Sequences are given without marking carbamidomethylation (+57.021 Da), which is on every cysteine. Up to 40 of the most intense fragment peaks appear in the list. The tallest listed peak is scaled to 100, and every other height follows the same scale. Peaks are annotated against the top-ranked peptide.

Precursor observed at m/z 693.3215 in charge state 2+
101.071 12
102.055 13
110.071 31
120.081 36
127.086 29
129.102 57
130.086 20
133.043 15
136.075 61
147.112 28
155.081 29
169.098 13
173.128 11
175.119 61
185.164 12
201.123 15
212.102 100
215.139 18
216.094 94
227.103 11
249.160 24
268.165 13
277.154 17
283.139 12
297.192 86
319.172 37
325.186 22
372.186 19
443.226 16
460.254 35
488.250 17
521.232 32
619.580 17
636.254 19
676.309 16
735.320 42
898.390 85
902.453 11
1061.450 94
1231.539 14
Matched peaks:
175.119: y1
319.172: y3
521.232: y5
636.254: y6
735.320: y7
898.390: y8
1061.450: y9
155.081: b2
212.102: b3
325.186: b4
488.250: b5
127.086: a2
297.192: a4
460.254: a5
249.160: internal-LY-CO
268.165: internal-PGL
277.154: internal-LY
136.075: imm Y
Top candidate: GPGLYYVDSDGSR - almost certain, 99%
Modifications: none; Error: +1.8 ppm; Backbone bonds with an ion: 9 of 12; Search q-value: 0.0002; Order not fixed by the main ion series: G1-P2, S9-D10, G11-S12

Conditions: Enzymatic digestion was performed using trypsin. The fragmentation method was HCD, and the measurements were made on Q Exactive HF-X.